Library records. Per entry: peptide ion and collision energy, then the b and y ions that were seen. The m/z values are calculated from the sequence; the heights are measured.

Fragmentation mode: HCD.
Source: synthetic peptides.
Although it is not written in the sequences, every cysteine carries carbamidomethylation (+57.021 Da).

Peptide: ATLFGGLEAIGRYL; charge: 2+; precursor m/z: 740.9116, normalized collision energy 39
	[132.102,9] = y1
	[173.092,21] = b2
	[286.176,8] = b3
	[295.165,12] = y2
	[451.266,5] = y3
	[490.266,2] = b5
	[496.282,2] = y9++
	[508.288,41] = y4
	[547.287,5] = b6
	[621.372,26] = y5
	[675.364,3] = b13++
	[692.409,51] = y6
	[821.452,40] = y7
	[934.536,14] = y8
	[991.557,28] = y9
	[1030.557,2] = b11
	[1048.579,100] = y10
	[1195.647,63] = y11
	[1308.731,11] = y12

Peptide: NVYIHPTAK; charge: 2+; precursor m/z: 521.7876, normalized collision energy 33
	[147.113,8] = y1
	[214.119,42] = b2
	[218.150,6] = y2
	[277.158,5] = y5++
	[319.198,7] = y3
	[333.700,1] = y6++
	[377.182,19] = b3
	[415.232,13] = y7++
	[416.250,88] = y4
	[464.766,5] = y8++
	[490.266,2] = b4
	[553.309,33] = y5
	[627.325,3] = b5
	[666.393,28] = y6
	[825.425,1] = b7
	[829.457,100] = y7
	[928.525,3] = y8

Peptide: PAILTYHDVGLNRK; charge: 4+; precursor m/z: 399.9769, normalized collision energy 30
	[147.113,32] = y1
	[169.097,61] = b2
	[209.132,5] = y3++
	[282.181,36] = b3
	[294.185,6] = y5++
	[313.510,16] = y8+++
	[343.719,5] = y6++
	[395.265,13] = b4
	[401.233,13] = y7++
	[417.257,40] = y3
	[456.235,28] = b8++
	[469.762,94] = y8++
	[496.313,4] = b5
	[530.341,5] = y4
	[551.294,47] = y9++
	[587.362,65] = y5
	[601.817,62] = y10++
	[658.359,100] = y11++
	[686.431,44] = y6
	[801.458,61] = y7
	[938.517,22] = y8
	[1101.580,6] = y9

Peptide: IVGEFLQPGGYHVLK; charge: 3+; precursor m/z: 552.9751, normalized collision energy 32
	[147.113,8] = y1
	[213.160,24] = b2
	[260.197,7] = y2
	[270.181,4] = b3
	[330.197,2] = y5++
	[358.708,1] = y6++
	[359.265,3] = y3
	[387.219,1] = y7++
	[399.224,6] = b4
	[435.745,24] = y8++
	[496.324,7] = y4
	[499.775,1] = y9++
	[546.292,18] = b5
	[629.851,1] = y11++
	[659.376,5] = b6
	[659.388,5] = y5
	[699.364,1] = b13++
	[716.409,5] = y6
	[722.883,2] = y13++
	[772.417,1] = y14++
	[773.430,11] = y7
	[787.435,1] = b7
	[870.483,100] = y8
	[998.531,4] = b10
	[998.542,4] = y9
	[1111.626,3] = y10
	[1258.694,1] = y11
	[1298.653,1] = b12

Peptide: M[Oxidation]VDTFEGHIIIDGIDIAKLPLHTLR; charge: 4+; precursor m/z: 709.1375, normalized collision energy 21
	[247.111,29] = b2
	[362.138,7] = b3
	[463.186,4] = b4
	[467.192,9] = b8++
	[482.965,3] = y13+++
	[523.734,16] = b9++
	[580.276,14] = b10++
	[581.377,4] = y10++
	[636.818,4] = b11++
	[638.890,6] = y11++
	[639.394,6] = y5
	[699.084,13] = y19+++
	[700.034,10] = b19+++
	[723.943,6] = y13++
	[736.446,11] = y6
	[739.297,5] = b6
	[742.099,4] = y20+++
	[781.457,11] = y14++
	[791.121,10] = y21+++
	[824.804,22] = y22+++
	[836.898,6] = b15++
	[837.999,10] = y15++
	[863.146,100] = y23+++
	[894.541,18] = y16++
	[896.169,4] = y24+++

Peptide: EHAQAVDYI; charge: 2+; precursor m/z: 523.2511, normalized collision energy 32
	[132.102,55] = y1
	[267.109,36] = b2
	[269.124,3] = b5++
	[295.165,40] = y2
	[318.659,3] = b6++
	[338.146,33] = b3
	[376.172,2] = b7++
	[410.192,1] = y3
	[466.204,29] = b4
	[537.242,68] = b5
	[636.310,34] = b6
	[751.337,100] = b7
	[914.400,21] = b8

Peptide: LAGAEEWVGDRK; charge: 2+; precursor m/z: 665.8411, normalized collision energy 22
	[147.113,4] = y1
	[185.128,7] = b2
	[242.150,7] = b3
	[303.214,49] = y2
	[313.187,12] = b4
	[418.241,4] = y3
	[442.230,14] = b5
	[475.262,39] = y4
	[545.270,13] = y9++
	[571.272,16] = b6
	[573.781,100] = y10++
	[592.788,5] = b11++
	[609.299,53] = y11++
	[757.352,6] = b7
	[760.410,30] = y6
	[856.420,12] = b8
	[889.453,31] = y7
	[1018.495,24] = y8
	[1028.468,32] = b10
	[1146.554,26] = y10
	[1184.569,7] = b11